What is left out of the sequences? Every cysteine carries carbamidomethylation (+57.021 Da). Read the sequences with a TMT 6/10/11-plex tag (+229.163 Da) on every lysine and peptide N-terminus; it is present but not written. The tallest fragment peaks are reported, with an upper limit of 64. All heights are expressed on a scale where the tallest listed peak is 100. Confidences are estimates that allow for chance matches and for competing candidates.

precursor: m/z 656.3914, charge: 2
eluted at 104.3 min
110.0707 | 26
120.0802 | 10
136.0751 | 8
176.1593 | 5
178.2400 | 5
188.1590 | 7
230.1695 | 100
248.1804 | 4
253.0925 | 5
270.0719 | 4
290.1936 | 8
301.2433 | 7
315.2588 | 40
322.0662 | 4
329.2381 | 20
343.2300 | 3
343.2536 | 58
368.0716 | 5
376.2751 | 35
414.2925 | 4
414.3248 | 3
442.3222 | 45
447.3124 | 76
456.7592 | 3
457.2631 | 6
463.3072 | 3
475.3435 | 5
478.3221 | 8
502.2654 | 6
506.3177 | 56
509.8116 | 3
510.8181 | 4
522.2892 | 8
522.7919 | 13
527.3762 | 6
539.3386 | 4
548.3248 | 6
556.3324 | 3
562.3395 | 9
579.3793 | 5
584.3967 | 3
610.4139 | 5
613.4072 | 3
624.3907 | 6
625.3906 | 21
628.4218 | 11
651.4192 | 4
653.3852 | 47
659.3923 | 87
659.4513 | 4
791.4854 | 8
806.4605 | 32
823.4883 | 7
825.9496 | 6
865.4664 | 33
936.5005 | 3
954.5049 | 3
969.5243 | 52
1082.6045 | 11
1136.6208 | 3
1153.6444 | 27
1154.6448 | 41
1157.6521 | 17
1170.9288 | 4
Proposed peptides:
1. IYFPDAK [99%]
Elemental formula: C58[13C]8H100N10[15N]2O15 | Monoisotopic mass: 1310.7640 Da | Precursor error: +3.2 ppm | Source protein: Acyl-coenzyme A thioesterase THEM4 (THEM4, A0ABI7ZEE3) | Protein positions: 135-141 | Species: Felis catus | Measured neutral mass: 1310.768 Da | Order not fixed by the main ion series: none
What each peak is: 376.2751 (y1), 447.3124 (y2), 562.3395 (y3), 659.3923 (y4), 806.4605 (y5), 969.5243 (y6), 343.2536 (b1), 506.3177 (b2), 653.3852 (b3), 865.4664 (b5), 936.5005 (b6), 315.2588 (a1), 478.3221 (a2), 625.3906 (a3), 120.0802 (imm. F), 136.0751 (imm. Y), 230.1695 (cleaved tag)

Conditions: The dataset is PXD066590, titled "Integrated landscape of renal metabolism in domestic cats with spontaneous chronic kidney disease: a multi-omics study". Biological source: Felis catus. The sample: material: kidney cortex. The peptides come from proteins digested with trypsin. Instrument used: Orbitrap Fusion Lumos.